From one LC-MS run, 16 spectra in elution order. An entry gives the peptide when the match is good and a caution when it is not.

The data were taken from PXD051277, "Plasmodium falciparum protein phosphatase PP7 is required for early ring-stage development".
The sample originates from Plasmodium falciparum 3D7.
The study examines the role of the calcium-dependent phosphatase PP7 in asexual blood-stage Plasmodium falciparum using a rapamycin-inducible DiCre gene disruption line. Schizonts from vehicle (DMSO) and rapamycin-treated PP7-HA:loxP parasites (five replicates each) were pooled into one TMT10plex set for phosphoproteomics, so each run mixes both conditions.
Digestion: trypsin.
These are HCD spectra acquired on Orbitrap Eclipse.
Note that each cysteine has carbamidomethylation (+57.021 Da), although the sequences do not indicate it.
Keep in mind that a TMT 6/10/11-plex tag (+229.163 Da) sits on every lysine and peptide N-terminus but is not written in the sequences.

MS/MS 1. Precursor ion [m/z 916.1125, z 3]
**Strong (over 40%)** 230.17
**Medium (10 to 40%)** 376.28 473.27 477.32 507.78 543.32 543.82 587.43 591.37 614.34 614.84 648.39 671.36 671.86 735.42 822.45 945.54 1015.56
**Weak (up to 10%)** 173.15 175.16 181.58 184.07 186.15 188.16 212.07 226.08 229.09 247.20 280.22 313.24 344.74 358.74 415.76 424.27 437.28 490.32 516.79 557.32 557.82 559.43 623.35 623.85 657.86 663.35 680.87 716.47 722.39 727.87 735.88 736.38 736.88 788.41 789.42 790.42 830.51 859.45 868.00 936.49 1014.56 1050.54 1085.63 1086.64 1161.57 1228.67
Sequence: KENDS(+79.97)VNNEQNNSSGNTK (firm, 99%)
Fragment matches: 376.28 y1, 477.32 y2, 591.37 y3, 648.39 y4, 735.42 y5, 822.45 y6, 936.49 y7, 1050.54 y8, 587.43 b1, 716.47 b2, 358.74 b2++, 830.51 b3, 415.76 b3++, 945.54 b4, 473.27 b4++, 1161.57 y9-NH3, 1014.56 b5-H3PO4, 507.78 b5-H3PO4++, 557.32 b6-H3PO4++, 614.34 b7-H3PO4++, 671.36 b8-H3PO4++, 735.88 b9-H3PO4++, 559.43 a1, 229.09 int. NN, 230.17 cleaved tag, 557.82 b6-H3PO4++ M+1, 736.38 b9-H3PO4++ M+1, 736.88 b9-H3PO4++ M+2, 1015.56 b5-H3PO4 M+1

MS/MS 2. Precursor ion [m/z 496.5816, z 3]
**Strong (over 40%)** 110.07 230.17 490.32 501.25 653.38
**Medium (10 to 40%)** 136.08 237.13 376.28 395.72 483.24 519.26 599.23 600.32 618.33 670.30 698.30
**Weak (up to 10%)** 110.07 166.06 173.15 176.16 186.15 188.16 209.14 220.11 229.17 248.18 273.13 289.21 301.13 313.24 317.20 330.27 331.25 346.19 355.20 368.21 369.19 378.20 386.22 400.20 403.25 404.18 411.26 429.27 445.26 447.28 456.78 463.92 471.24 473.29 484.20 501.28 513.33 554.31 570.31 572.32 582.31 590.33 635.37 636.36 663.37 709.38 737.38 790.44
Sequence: SS(+79.97)DVHYNK (good, 95%)
Fragment matches: 376.28 y1, 490.32 y2, 653.38 y3, 790.44 y4, 395.72 y4++, 445.26 y5++, 317.20 b1, 484.20 b2, 599.23 b3, 698.30 b4, 473.29 y2-NH3, 635.37 y3-H2O, 636.36 y3-NH3, 386.22 b2-H3PO4, 501.25 b3-H3PO4, 600.32 b4-H3PO4, 737.38 b5-H3PO4, 369.19 b5-H3PO4++, 289.21 a1, 670.30 a4, 463.92 precursor-H3PO4+++, 209.14 int. VH-CO, 237.13 int. VH, 273.13 int. HY-CO, 301.13 int. HY, 400.20 int. VHY, 110.07 imm(H), 136.08 imm(Y), 230.17 cleaved tag

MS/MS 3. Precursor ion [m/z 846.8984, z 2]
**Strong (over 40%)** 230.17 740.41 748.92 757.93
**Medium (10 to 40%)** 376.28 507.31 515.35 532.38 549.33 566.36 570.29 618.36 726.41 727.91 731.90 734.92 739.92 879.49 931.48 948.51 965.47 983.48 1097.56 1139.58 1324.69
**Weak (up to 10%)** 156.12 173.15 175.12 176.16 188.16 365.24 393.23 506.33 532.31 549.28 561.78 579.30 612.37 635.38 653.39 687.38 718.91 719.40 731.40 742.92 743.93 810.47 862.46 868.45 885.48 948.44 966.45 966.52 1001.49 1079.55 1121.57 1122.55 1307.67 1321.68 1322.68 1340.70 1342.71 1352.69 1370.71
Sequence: YRS(+79.97)S(+79.97)YDRK (firm, 98%)
Fragment matches: 376.28 y1, 532.38 y2, 810.47 y4, 393.23 b1, 549.33 b2, 515.35 y2-NH3, 879.49 y5-H3PO4, 532.31 b2-NH3, 618.36 b3-H3PO4, 365.24 a1, 230.17 cleaved tag

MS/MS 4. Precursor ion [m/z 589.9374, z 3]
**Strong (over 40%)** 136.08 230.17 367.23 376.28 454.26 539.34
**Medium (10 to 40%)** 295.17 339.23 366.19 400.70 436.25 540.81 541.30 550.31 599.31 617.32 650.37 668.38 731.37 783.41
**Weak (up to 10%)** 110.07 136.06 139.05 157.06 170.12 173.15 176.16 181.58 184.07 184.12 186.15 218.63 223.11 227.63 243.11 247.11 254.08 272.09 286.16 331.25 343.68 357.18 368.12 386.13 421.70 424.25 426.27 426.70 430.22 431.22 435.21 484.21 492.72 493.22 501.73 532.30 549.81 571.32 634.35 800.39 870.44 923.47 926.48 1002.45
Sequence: HSYNS(+79.97)SDEYK (firm, 98%)
Fragment matches: 376.28 y1, 539.34 y2, 668.38 y3, 783.41 y4, 870.44 y5, 367.23 b1, 184.12 b1++, 454.26 b2, 227.63 b2++, 617.32 b3, 731.37 b4, 366.19 b4++, 650.37 y3-H2O, 436.25 b2-H2O, 218.63 b2-H2O++, 599.31 b3-H2O, 357.18 b4-H2O++, 800.39 b5-H3PO4, 400.70 b5-H3PO4++, 1002.45 b7-H3PO4, 501.73 b7-H3PO4++, 339.23 a1, 426.27 a2, 110.07 imm(H), 136.08 imm(Y), 230.17 cleaved tag

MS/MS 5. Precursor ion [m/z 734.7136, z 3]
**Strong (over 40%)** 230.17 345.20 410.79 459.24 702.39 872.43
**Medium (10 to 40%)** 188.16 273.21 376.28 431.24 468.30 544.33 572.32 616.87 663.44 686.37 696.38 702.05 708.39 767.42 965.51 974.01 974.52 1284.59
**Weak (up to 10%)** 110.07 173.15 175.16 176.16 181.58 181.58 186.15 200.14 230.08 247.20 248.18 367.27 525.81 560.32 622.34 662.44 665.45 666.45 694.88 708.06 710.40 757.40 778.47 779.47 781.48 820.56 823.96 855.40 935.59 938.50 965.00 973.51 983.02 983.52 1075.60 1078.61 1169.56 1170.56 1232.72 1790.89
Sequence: DNINADLS(+79.97)DDSKK (firm, 99%)
Fragment matches: 376.28 y1, 367.27 y2++, 820.56 y3, 410.79 y3++, 935.59 y4, 468.30 y4++, 525.81 y5++, 345.20 b1, 459.24 b2, 572.32 b3, 686.37 b4, 757.40 b5, 872.43 b6, 560.32 y6-H3PO4++, 1232.72 y7-H3PO4, 616.87 y7-H3PO4++, 855.40 b6-NH3, 1169.56 b9-H3PO4, 1284.59 b10-H3PO4, 431.24 a2, 544.33 a3, 702.05 precursor-H3PO4+++, 230.17 cleaved tag, 1170.56 b9-H3PO4 M+1

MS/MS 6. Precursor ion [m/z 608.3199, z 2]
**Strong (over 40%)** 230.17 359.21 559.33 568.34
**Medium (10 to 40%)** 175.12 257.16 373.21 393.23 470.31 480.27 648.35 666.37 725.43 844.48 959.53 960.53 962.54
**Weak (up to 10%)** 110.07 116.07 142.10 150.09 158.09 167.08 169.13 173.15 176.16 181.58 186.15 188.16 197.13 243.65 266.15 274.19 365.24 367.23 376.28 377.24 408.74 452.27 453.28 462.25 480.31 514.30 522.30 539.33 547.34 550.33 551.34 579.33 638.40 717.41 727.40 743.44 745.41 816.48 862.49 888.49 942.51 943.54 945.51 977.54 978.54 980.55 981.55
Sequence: YSVS(+79.97)PVVR (firm, 99%)
Fragment matches: 175.12 y1, 274.19 y2, 470.31 y4, 393.23 b1, 480.27 b2, 579.33 b3, 158.09 y1-NH3, 257.16 y2-NH3, 453.28 y4-NH3, 539.33 y5-H3PO4, 638.40 y6-H3PO4, 725.43 y7-H3PO4, 462.25 b2-H2O, 648.35 b4-H3PO4, 745.41 b5-H3PO4, 844.48 b6-H3PO4, 943.54 b7-H3PO4, 365.24 a1, 452.27 a2, 551.34 a3, 559.33 precursor-H3PO4++, 169.13 int. PV-CO, 197.13 int. PV, 230.17 cleaved tag

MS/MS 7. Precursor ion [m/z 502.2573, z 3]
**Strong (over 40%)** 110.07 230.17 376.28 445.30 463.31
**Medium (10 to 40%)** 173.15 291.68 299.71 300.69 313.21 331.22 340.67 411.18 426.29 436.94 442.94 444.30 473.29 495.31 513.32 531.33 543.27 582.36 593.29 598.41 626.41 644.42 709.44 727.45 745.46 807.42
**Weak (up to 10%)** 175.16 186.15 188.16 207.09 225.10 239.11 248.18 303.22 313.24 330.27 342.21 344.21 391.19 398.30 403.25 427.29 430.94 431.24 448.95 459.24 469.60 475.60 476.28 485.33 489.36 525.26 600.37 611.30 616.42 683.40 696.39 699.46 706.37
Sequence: T(+79.97)LSLTHS(+79.97)K (good, 90%) / TLS(+79.97)LTHS(+79.97)K (speculative, 10%)
Fragment matches (best match): 376.28 y1, 543.27 y2, 340.67 y3++, 391.19 y4++, 411.18 b1, 611.30 b3, 445.30 y2-H3PO4, 525.26 y2-H2O, 582.36 y3-H3PO4, 291.68 y3-H3PO4++, 683.40 y4-H3PO4, 342.21 y4-H3PO4++, 426.29 b2-H3PO4, 513.32 b3-H3PO4, 593.29 b3-H2O, 626.41 b4-H3PO4, 706.37 b4-H2O, 727.45 b5-H3PO4, 807.42 b5-H2O, 469.60 precursor-H3PO4+++, 239.11 int. TH, 110.07 imm(H), 230.17 cleaved tag

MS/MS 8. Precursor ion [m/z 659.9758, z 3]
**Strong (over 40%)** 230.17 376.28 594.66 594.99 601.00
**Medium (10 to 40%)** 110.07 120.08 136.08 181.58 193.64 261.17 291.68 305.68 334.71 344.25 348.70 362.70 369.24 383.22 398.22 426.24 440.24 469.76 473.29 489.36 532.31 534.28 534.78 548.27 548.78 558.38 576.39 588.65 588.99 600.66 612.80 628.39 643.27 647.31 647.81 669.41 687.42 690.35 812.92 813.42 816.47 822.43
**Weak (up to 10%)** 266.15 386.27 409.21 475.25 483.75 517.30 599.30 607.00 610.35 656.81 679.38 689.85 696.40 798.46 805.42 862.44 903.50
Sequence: RYFS(+79.97)NSEES(+79.97)IK (firm, 99%)
Fragment matches: 376.28 y1, 489.36 y2, 386.27 b1, 193.64 b1++, 696.40 b3, 348.70 b3++, 558.38 y3-H3PO4, 687.42 y4-H3PO4, 816.47 y5-H3PO4, 903.50 y6-H3PO4, 532.31 b2-NH3, 679.38 b3-NH3, 383.22 b4-H3PO4++, 440.24 b5-H3PO4++, 483.75 b6-H3PO4++, 548.27 b7-H3PO4++, 612.80 b8-H3PO4++, 120.08 imm(F), 136.08 imm(Y), 230.17 cleaved tag, 548.78 b7-H3PO4++ M+1

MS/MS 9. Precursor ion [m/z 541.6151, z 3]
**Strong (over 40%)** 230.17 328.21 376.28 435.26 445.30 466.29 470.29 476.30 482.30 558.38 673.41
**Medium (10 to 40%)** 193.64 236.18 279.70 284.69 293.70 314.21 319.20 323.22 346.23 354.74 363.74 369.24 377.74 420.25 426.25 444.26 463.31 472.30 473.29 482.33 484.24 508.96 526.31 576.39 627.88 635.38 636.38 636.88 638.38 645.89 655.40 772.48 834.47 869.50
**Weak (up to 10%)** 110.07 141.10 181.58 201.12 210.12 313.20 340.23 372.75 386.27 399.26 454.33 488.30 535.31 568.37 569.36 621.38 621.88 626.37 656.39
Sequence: RLSS(+79.97)VDLS(+79.97)K (fair, 80%) / RLS(+79.97)SVDLS(+79.97)K (speculative, 20%)
Fragment matches (best match): 376.28 y1, 386.27 b1, 193.64 b1++, 293.70 b3++, 484.24 b6++, 445.30 y2-H3PO4, 558.38 y3-H3PO4, 673.41 y4-H3PO4, 772.48 y5-H3PO4, 482.33 b2-NH3, 569.36 b3-NH3, 284.69 b3-H2O++, 655.40 b4-H3PO4, 328.21 b4-H3PO4++, 377.74 b5-H3PO4++, 869.50 b6-H3PO4, 435.26 b6-H3PO4++, 508.96 precursor-H3PO4+++, 230.17 cleaved tag

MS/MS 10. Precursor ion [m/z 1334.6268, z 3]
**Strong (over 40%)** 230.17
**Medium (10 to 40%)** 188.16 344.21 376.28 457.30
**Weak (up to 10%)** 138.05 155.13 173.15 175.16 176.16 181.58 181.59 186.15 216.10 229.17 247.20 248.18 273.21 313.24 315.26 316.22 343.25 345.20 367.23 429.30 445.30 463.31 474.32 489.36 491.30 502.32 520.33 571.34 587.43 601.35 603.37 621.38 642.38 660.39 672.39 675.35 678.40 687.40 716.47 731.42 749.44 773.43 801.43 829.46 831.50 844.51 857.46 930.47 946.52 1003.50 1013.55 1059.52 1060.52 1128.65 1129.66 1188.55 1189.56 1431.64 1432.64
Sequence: NINTEEEEQDNEKIDNDDGDGGGLIAGT(+79.97)GSK (good, 90%) / NINTEEEEQDNEKIDNDDGDGGGLIAGTGS(+79.97)K (speculative, 5%)
Fragment matches (best match): 376.28 y1, 463.31 y2, 520.33 y3, 344.21 b1, 457.30 b2, 571.34 b3, 672.39 b4, 801.43 b5, 930.47 b6, 1059.52 b7, 1188.55 b8, 1431.64 b10, 445.30 y2-H2O, 502.32 y3-H2O, 603.37 y4-H3PO4, 660.39 y5-H3PO4, 731.42 y6-H3PO4, 844.51 y7-H3PO4, 1128.65 y11-H3PO4, 316.22 a1, 429.30 a2, 773.43 a5, 216.10 int. NT, 601.35 int. NEK, 230.17 cleaved tag, 1060.52 b7 M+1, 1129.66 y11-H3PO4 M+1, 1189.56 b8 M+1, 1432.64 b10 M+1

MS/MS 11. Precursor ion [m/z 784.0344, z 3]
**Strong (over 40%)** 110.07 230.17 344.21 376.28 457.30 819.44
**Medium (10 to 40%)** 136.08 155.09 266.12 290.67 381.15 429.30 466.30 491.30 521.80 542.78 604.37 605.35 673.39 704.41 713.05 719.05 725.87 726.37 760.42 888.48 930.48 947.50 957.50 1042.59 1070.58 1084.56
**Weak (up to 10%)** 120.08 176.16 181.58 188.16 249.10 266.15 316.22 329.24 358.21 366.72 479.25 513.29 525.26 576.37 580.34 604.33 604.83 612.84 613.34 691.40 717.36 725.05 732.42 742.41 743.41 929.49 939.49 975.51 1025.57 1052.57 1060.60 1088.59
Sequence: NLFSS(+79.97)QS(+79.97)IHQDVNDK (good, 85%) / NLFS(+79.97)SQS(+79.97)IHQDVNDK (speculative, 10%)
Fragment matches (best match): 376.28 y1, 491.30 y2, 605.35 y3, 704.41 y4, 819.44 y5, 947.50 y6, 1084.56 y7, 542.78 y7++, 344.21 b1, 457.30 b2, 604.37 b3, 691.40 b4, 929.49 y6-H2O, 930.48 y6-NH3, 673.39 b4-H2O, 760.42 b5-H3PO4, 888.48 b6-H3PO4, 316.22 a1, 429.30 a2, 576.37 a3, 266.12 int. HQ, 381.15 int. HQD, 110.07 imm(H), 120.08 imm(F), 230.17 cleaved tag

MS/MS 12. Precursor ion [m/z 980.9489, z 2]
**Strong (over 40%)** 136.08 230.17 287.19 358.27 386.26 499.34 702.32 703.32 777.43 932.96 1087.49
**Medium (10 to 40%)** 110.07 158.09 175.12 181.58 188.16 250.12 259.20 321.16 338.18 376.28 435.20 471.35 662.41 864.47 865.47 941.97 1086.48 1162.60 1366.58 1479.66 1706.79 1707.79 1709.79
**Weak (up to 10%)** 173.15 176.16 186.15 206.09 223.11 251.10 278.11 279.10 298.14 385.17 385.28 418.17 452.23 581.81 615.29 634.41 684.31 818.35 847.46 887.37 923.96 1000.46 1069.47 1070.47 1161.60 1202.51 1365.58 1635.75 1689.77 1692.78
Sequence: GVLYDSLS(+79.97)DSYNYR (good, 90%) / GVLYDS(+79.97)LSDSYNYR (speculative, 5%)
Fragment matches (best match): 175.12 y1, 338.18 y2, 452.23 y3, 615.29 y4, 702.32 y5, 287.19 b1, 386.26 b2, 499.34 b3, 662.41 b4, 777.43 b5, 864.47 b6, 158.09 y1-NH3, 321.16 y2-NH3, 435.20 y3-NH3, 684.31 y5-H2O, 1086.48 y9-H3PO4, 1161.60 b9-H3PO4, 259.20 a1, 358.27 a2, 471.35 a3, 634.41 a4, 223.11 int. SY-CO, 250.12 int. YN-CO, 251.10 int. SY, 278.11 int. YN, 279.10 int. YD, 136.08 imm(Y), 230.17 cleaved tag

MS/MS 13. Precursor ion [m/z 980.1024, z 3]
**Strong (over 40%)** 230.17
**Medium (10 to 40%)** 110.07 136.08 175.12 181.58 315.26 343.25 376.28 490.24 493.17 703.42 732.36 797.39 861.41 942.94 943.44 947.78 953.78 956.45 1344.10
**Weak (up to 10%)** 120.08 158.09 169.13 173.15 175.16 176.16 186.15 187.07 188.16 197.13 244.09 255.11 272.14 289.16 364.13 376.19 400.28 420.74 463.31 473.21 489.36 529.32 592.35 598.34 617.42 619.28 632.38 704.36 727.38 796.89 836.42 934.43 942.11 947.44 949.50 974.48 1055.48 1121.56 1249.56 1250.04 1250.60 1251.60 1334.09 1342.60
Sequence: IGES(+79.97)ENDYEGEREFLELENSNR (firm, 99%)
Fragment matches: 175.12 y1, 289.16 y2, 376.19 y3, 490.24 y4, 619.28 y5, 732.36 y6, 861.41 y7, 1121.56 y9, 1250.60 y10, 796.89 y13++, 942.94 y15++, 343.25 b1, 400.28 b2, 529.32 b3, 158.09 y1-NH3, 272.14 y2-NH3, 473.21 y4-NH3, 934.43 y15-NH3++, 598.34 b4-H3PO4, 727.38 b5-H3PO4, 956.45 b7-H3PO4, 315.26 a1, 947.44 precursor-H3PO4+++, 120.08 imm(F), 136.08 imm(Y), 230.17 cleaved tag, 797.39 y13++ M+1, 943.44 y15++ M+1

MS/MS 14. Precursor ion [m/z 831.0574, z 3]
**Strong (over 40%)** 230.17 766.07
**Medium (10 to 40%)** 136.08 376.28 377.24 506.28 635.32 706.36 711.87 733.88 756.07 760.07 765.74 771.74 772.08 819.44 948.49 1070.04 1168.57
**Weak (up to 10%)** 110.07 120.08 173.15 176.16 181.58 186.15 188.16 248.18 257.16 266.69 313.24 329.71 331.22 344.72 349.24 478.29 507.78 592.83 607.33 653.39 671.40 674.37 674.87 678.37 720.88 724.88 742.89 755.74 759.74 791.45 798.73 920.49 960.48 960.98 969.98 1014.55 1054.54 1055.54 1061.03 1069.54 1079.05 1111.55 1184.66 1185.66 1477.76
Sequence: FEEALEYGIS(+79.97)QES(+79.97)SRK (tentative, 45%) / FEEALEYGIS(+79.97)QESS(+79.97)RK (tentative, 40%) / FEEALEYGISQES(+79.97)S(+79.97)RK (speculative, 15%)
Fragment matches (best match): 376.28 y1, 266.69 y2++, 377.24 b1, 506.28 b2, 635.32 b3, 706.36 b4, 819.44 b5, 948.49 b6, 1111.55 b7, 1168.57 b8, 344.72 y4-H3PO4++, 349.24 a1, 478.29 a2, 607.33 a3, 678.37 a4, 791.45 a5, 920.49 a6, 120.08 imm(F), 136.08 imm(Y), 230.17 cleaved tag

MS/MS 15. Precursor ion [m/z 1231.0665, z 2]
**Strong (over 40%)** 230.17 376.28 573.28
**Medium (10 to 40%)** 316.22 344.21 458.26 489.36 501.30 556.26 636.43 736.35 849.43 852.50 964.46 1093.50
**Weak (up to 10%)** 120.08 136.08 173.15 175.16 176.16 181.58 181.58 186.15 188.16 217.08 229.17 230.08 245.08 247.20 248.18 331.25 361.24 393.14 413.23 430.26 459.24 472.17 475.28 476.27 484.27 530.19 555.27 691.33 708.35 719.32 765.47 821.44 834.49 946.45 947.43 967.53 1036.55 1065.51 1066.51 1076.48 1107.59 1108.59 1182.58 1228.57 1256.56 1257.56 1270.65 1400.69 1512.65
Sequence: NNDYLDEYAS(+79.97)DSEFLK (firm, 99%)
Fragment matches: 376.28 y1, 489.36 y2, 636.43 y3, 765.47 y4, 852.50 y5, 967.53 y6, 344.21 b1, 458.26 b2, 573.28 b3, 736.35 b4, 849.43 b5, 964.46 b6, 1093.50 b7, 1256.56 b8, 834.49 y5-H2O, 1036.55 y7-H3PO4, 1107.59 y8-H3PO4, 1270.65 y9-H3PO4, 555.27 b3-H2O, 556.26 b3-NH3, 719.32 b4-NH3, 946.45 b6-H2O, 947.43 b6-NH3, 1076.48 b7-NH3, 316.22 a1, 430.26 a2, 708.35 a4, 821.44 a5, 1065.51 a7, 1228.57 a8, 217.08 int. SE, 230.08 int. ND, 245.08 int. DE, 393.14 int. NDY, 120.08 imm(F), 136.08 imm(Y), 230.17 cleaved tag, 1066.51 a7 M+1, 1108.59 y8-H3PO4 M+1, 1257.56 b8 M+1

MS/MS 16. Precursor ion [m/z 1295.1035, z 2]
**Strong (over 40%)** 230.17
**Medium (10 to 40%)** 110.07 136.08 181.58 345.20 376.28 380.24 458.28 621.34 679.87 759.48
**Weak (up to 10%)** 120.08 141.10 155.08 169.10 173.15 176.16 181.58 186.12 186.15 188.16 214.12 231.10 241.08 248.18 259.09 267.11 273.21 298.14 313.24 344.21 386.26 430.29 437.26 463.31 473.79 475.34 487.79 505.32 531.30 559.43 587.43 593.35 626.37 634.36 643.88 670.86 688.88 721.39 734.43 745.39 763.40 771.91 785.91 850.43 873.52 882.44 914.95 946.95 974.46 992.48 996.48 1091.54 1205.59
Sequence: DLYLSM(+15.99)NDS(+79.97)EDELIYSK (tentative, 50%) / DLYLS(+79.97)M(+15.99)NDSEDELIYSK (tentative, 40%)
Fragment matches (best match): 376.28 y1, 463.31 y2, 626.37 y3, 345.20 b1, 458.28 b2, 621.34 b3, 734.43 b4, 430.29 a2, 593.35 a3, 136.08 imm(Y), 230.17 cleaved tag